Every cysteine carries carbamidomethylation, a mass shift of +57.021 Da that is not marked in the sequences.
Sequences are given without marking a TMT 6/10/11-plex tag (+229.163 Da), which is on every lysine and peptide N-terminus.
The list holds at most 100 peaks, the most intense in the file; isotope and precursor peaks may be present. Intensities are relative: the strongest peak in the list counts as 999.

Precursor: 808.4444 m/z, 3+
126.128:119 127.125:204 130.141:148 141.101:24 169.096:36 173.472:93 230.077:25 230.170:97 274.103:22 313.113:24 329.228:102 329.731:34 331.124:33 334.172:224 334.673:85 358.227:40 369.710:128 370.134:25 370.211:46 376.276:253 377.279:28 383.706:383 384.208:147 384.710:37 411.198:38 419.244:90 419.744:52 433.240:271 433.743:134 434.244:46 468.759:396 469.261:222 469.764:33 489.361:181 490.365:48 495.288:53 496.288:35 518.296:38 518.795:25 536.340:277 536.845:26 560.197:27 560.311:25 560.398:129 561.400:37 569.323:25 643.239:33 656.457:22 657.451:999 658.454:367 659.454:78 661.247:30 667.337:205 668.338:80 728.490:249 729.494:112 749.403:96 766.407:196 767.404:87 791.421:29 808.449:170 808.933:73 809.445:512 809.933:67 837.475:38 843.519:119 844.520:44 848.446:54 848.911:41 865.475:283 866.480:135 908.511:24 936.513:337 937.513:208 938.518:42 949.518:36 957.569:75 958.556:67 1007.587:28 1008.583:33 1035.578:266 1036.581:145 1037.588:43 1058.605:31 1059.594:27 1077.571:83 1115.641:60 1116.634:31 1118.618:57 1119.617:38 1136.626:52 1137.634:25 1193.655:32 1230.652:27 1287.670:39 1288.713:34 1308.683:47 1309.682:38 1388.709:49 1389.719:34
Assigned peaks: 376.276 -> y1 +K, 489.361 -> y2 +L, 560.398 -> y3 +A, 657.451 -> y4 +P, 329.228 -> y4 2+, 728.490 -> y5 +A, 843.519 -> y6 +D, 957.569 -> y7 +N, 1058.605 -> y8 +T, 1115.641 -> y9 +G, 1230.652 -> y10 +D, 1287.670 -> y11 +G, 1388.709 -> y12 +T, 358.227 -> b1 +Q, 495.288 -> b2 +H, 667.337 -> b4 +GD, 334.172 -> b4 2+, 766.407 -> b5 +V, 383.706 -> b5 2+, 865.475 -> b6 +V, 433.240 -> b6 2+, 936.513 -> b7 +A, 468.759 -> b7 2+, 1035.578 -> b8 +V, 518.296 -> b8 2+, 1136.626 -> b9 +T, 1193.655 -> b10 +G, 1308.683 -> b11 +D, 848.446 -> b6-NH3, 1118.618 -> b9-H2O, 560.311 -> b9-NH3 2+, 837.475 -> a6, 908.511 -> a7, 1007.587 -> a8, 141.101 -> internal-AP-CO, 169.096 -> internal-AP, 230.077 -> internal-ND, 274.103 -> internal-TGD, 313.113 -> internal-TND-H2O, 331.124 -> internal-TND, 230.170 -> cleaved tag, 126.128 -> reporter, 127.125 -> reporter, 130.141 -> reporter, 329.731 -> y4 2+ isotope, 334.673 -> b4 2+ isotope, 377.279 -> y1 isotope, 384.208 -> b5 2+ isotope, 384.710 -> b5 2+ 2nd isotope, 433.743 -> b6 2+ isotope, 434.244 -> b6 2+ 2nd isotope, 469.261 -> b7 2+ isotope, 469.764 -> b7 2+ 2nd isotope, 490.365 -> y2 isotope, 496.288 -> b2 isotope, 518.795 -> b8 2+ isotope, 561.400 -> y3 isotope, 658.454 -> y4 isotope, 659.454 -> y4 2nd isotope, 668.338 -> b4 isotope, 729.494 -> y5 isotope, 767.404 -> b5 isotope, 844.520 -> y6 isotope, 866.480 -> b6 isotope, 937.513 -> b7 isotope, 938.518 -> b7 2nd isotope, 1008.583 -> a8 isotope, 1036.581 -> b8 isotope, 1037.588 -> b8 2nd isotope, 1116.634 -> y9 isotope, 1119.617 -> b9-H2O isotope, 1137.634 -> b9 isotope, 1309.682 -> b11 isotope, 1389.719 -> y12 isotope
Candidates:
1. QHGDVVAVTGDGTNDAPALK (confidence 90%)
Molecular formula: C98[13C]8H173N27[15N]2O35 | Calculated mass: 2422.2858 Da | Error: +10.5 ppm | Intensity explained: 80% | Cleavages seen: 18 of 19 | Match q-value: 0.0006 | Organism: Chlamydomonas reinhardtii | Residues whose order the peaks leave open: G3-D4

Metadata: The sample was prepared from Chlamydomonas reinhardtii. Sample conditions: material: extracellular vesicles from culture medium. Proteolytic enzyme: trypsin. These are HCD spectra acquired on Orbitrap Fusion.